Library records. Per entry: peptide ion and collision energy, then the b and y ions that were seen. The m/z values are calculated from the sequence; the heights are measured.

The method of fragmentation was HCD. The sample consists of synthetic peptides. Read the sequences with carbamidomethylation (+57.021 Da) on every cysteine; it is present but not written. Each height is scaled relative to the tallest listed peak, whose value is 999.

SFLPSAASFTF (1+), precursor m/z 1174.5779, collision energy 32
166.086	59	y_1
235.108	999	b_2
267.134	299	y_2
348.192	373	b_3
414.202	944	y_3
445.245	104	b_4
501.234	72	y_4
532.277	70	b_5
572.271	40	y_5
603.314	161	b_6
643.309	25	y_6
674.351	198	b_7
730.341	20	y_7
761.383	88	b_8
827.393	535	y_8
908.451	27	b_9
940.477	56	y_9

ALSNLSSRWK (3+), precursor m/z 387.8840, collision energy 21
147.113	9	y_1
185.128	76	b_2
272.160	4	b_3
288.666	1	y_4²⁺
332.182	6	y_5²⁺
333.192	6	y_2
388.724	33	y_6²⁺
445.746	45	y_7²⁺
489.262	999	y_8²⁺
545.804	153	y_9²⁺
576.325	22	y_4
663.357	74	y_5
776.441	29	y_6
890.484	3	y_7

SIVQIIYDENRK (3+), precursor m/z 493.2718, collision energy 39
147.113	37	y_1
201.123	489	b_2
273.653	14	y_4²⁺
300.192	36	b_3
303.214	49	y_2
412.698	115	y_6²⁺
417.257	254	y_3
428.250	17	b_4
469.241	67	y_7²⁺
525.783	13	y_8²⁺
546.299	489	y_4
589.812	12	y_9²⁺
661.326	413	y_5
824.390	999	y_6
937.474	704	y_7
1050.558	435	y_8
1178.616	14	y_9

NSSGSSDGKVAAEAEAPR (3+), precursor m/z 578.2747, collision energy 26
175.119	25	y_1
202.082	348	b_2
272.172	42	y_2
289.114	51	b_3
336.669	15	y_6²⁺
343.209	106	y_3
372.188	46	y_7²⁺
407.706	26	y_8²⁺
457.241	20	y_9²⁺
460.209	19	b_10²⁺
472.251	184	y_4
495.728	46	b_11²⁺
531.247	39	b_12²⁺
543.289	257	y_5
549.799	108	y_11²⁺
595.768	49	b_13²⁺
607.312	79	y_12²⁺
631.286	43	b_14²⁺
650.828	200	y_13²⁺
672.331	196	y_6
694.344	128	y_14²⁺
722.855	646	y_15²⁺
743.368	193	y_7
766.371	999	y_16²⁺
809.887	126	y_17²⁺
814.405	167	y_8
820.343	37	b_9
913.474	54	y_9
919.412	34	b_10
990.449	24	b_11
1061.486	22	b_12

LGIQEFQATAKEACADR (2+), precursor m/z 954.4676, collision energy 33
171.113	100	b_2
175.119	600	y_1
284.197	171	b_3
290.146	43	y_2
361.183	95	y_3
412.255	194	b_4
511.240	19	y_9²⁺
521.214	154	y_4
541.298	186	b_5
546.759	22	y_10²⁺
592.251	480	y_5
610.788	27	y_11²⁺
684.322	210	y_12²⁺
688.366	121	b_6
721.293	367	y_6
748.844	187	y_13²⁺
774.380	42	b_14²⁺
812.873	307	y_14²⁺
816.425	73	b_7
849.388	428	y_7
869.415	135	y_15²⁺
887.462	60	b_8
897.926	179	y_16²⁺
920.425	498	y_8
988.510	21	b_9
1021.473	774	y_9
1092.510	999	y_10
1220.569	631	y_11
1316.684	61	b_12
1367.637	584	y_12
1387.722	34	b_13
1496.680	373	y_13
1624.738	73	y_14
1733.816	50	b_16

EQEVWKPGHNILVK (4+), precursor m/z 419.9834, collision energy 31
147.113	549	y_1
246.181	197	y_2
258.108	21	b_2
293.180	70	y_8³⁺
359.265	192	y_3
362.229	199	y_6²⁺
387.151	28	b_3
390.740	118	y_7²⁺
397.905	183	y_10³⁺
430.928	101	y_11³⁺
439.266	999	y_8²⁺
472.349	91	y_4
503.314	308	y_9²⁺
586.392	150	y_5
596.353	161	y_10²⁺
645.888	36	y_11²⁺
723.451	70	y_6
780.473	133	y_7
877.525	366	y_8

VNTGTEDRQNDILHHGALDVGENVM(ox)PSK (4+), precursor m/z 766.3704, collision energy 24
214.119	563	b_2
315.166	155	b_3
331.198	516	y_3
439.208	111	y_8²⁺
478.233	170	y_4
488.742	68	y_9²⁺
577.301	119	y_5
657.993	92	b_18³⁺
691.344	351	y_6
696.335	540	b_19³⁺
729.358	179	b_20³⁺
735.356	152	y_14²⁺
748.365	421	b_21³⁺
791.379	225	b_22³⁺
820.387	121	y_7
829.393	240	b_23³⁺
862.416	210	b_24³⁺
864.082	100	y_23³⁺
877.408	542	y_8
897.765	157	y_24³⁺
911.428	198	b_25³⁺
916.772	507	y_25³⁺
950.454	999	y_26³⁺
976.477	101	y_9
986.485	105	b_18²⁺
988.469	498	y_27³⁺
1043.999	288	b_19²⁺
1093.533	128	b_20²⁺

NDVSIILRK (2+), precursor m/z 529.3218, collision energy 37
147.113	19	y_1
230.077	746	b_2
265.195	5	y_4²⁺
303.214	49	y_2
321.737	13	y_5²⁺
329.146	225	b_3
365.253	44	y_6²⁺
414.787	30	y_7²⁺
416.178	33	b_4
416.298	112	y_3
472.300	17	y_8²⁺
529.382	337	y_4
642.466	254	y_5
729.498	999	y_6
828.567	284	y_7
911.531	4	b_8
943.594	58	y_8

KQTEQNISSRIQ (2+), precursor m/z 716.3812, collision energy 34
147.076	170	y_1
257.161	263	b_2
260.160	77	y_2
358.208	120	b_3
409.230	7	y_7²⁺
416.262	80	y_3
473.259	7	y_8²⁺
487.251	86	b_4
503.294	177	y_4
586.805	283	b_10²⁺
590.326	798	y_5
615.310	50	b_5
643.347	303	b_11²⁺
703.410	314	y_6
729.353	48	b_6
817.453	444	y_7
842.437	69	b_7
929.469	39	b_8
945.511	445	y_8
1016.501	10	b_9
1074.554	327	y_9
1172.602	15	b_10
1175.601	999	y_10
1303.660	257	y_11

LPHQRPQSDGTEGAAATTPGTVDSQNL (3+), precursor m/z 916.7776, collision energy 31
132.102	91	y_1
211.144	61	b_2
246.145	440	y_2
348.203	101	b_3
374.203	51	y_3
461.235	49	y_4
476.262	52	b_4
530.270	51	b_9²⁺
576.262	42	y_5
609.305	72	b_11²⁺
632.363	204	b_5
673.826	174	b_12²⁺
675.331	45	y_6
702.337	312	b_13²⁺
737.855	788	b_14²⁺
773.374	999	b_15²⁺
808.892	758	b_16²⁺
857.474	67	b_7
859.416	280	b_17²⁺
909.940	377	b_18²⁺
930.453	695	y_9
986.977	57	b_20²⁺
1031.500	125	y_10
1037.501	119	b_21²⁺
1059.533	226	b_9
1087.035	51	b_22²⁺
1144.549	89	b_23²⁺
1188.065	38	b_24²⁺
1217.602	43	b_11
1346.645	96	b_12
1403.666	52	b_13
1474.703	67	b_14
1545.740	62	b_15
1616.778	115	b_16
1717.825	44	b_17
1818.873	44	b_18

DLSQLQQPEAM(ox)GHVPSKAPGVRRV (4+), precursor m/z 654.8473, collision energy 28
118.086	63	y_1
229.118	376	b_2
316.150	78	b_3
444.209	153	b_4
526.628	66	y_15³⁺
533.828	269	y_10²⁺
557.293	150	b_5
569.642	36	y_16³⁺
583.362	63	y_11²⁺
601.993	999	y_17³⁺
621.640	76	b_17³⁺
644.679	127	y_18³⁺
680.402	146	y_13²⁺
685.352	66	b_6
687.365	176	y_19³⁺
725.060	287	y_20³⁺
796.757	94	y_22³⁺
853.960	52	y_16²⁺
902.486	646	y_17²⁺
966.515	102	y_18²⁺